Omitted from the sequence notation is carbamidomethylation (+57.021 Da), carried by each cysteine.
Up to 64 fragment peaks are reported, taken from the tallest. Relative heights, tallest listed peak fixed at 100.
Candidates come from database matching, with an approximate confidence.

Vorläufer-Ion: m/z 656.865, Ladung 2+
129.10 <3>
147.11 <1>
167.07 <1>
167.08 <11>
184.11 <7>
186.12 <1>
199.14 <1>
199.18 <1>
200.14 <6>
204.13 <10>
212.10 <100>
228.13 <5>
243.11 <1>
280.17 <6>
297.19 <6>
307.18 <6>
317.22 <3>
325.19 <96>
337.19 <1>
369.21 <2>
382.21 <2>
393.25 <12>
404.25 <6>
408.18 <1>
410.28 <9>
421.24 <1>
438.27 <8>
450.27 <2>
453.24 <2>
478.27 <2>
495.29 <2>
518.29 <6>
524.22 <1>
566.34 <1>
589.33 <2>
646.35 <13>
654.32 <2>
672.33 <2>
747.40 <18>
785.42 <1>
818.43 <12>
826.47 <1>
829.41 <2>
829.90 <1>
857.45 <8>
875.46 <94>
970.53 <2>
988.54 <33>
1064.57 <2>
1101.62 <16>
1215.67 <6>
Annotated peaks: 147.11 y1 | 204.13 y2 | 317.22 y3 | 404.25 y4 | 518.29 y5 | 589.33 y6 | 646.35 y7 | 747.40 y8 | 818.43 y9 | 875.46 y10 | 988.54 y11 | 1101.62 y12 | 1215.67 y13 | 212.10 b2 | 325.19 b3 | 438.27 b4 | 495.29 b5 | 129.10 y1-H2O | 186.12 y2-H2O | 857.45 y10-H2O | 970.53 y11-H2O | 307.18 b3-H2O | 421.24 b4-NH3 | 478.27 b5-NH3 | 184.11 a2 | 297.19 a3 | 410.28 a4 | 200.14 int(NL-CO) | 228.13 int(NL) | 243.11 int(GAN)
Top hit: PNLIGATGANSLGK, very high, 99%
Modifications: none; Formula: C56H97N17O19; Matched intensity: 89%; Protein match: Myocyte-specific enhancer factor 2A (MEF2A, Q02078); Protein positions: 236-249; Stretches of unproven order: none

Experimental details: The biological source of the sample is Homo sapiens. Fragmented by HCD.